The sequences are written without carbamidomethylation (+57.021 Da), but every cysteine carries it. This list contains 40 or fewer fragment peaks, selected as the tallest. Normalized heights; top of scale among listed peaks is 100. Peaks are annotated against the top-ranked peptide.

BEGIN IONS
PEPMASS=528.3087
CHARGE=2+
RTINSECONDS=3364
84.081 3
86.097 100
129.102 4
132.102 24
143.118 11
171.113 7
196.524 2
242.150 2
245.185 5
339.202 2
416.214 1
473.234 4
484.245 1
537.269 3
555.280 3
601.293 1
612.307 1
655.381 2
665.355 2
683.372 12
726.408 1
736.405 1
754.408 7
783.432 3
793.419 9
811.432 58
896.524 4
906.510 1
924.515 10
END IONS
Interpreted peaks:
mz,ion
132.10,y1 +L
245.19,y2 +I
416.21,b4
473.23,b5 +G
683.37,b7 +PL
754.41,b8 +A
811.43,b9 +G
924.52,b10 +I
665.36,b7-H2O
736.41,b8-H2O
793.42,b9-H2O
906.51,b10-H2O
655.38,a7
783.43,a9
896.52,a10
143.12,int(GI-CO)
171.11,int(GI)
242.15,int(LAG)
339.20,int(GPLA)
84.08,Imm-K-NH3
86.10,Imm-L/I
Match: KASEGPLAGIL
Posterior probability: 0.99
Mods: none; Calculated mass: 1054.6023 Da; Precursor error: +0.6 ppm; Share of listed intensity explained: 94%; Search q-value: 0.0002; From protein: Glyceraldehyde-3-phosphate dehydrogenase (GPD, Q8WZN0); Organism: Sordaria macrospora; Peptide ends: one end was not made by the enzyme

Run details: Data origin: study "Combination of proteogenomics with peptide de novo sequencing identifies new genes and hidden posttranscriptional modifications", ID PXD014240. The sample was taken from Sordaria macrospora. Sample details: strain: R19027 (wild type); genotype: wild type; genome: PRJNA391581; material: mycelium; time: 7 days; medium: BMM liquid medium; method: trypsin digestion, pH 8. The peptides come from proteins digested with trypsin.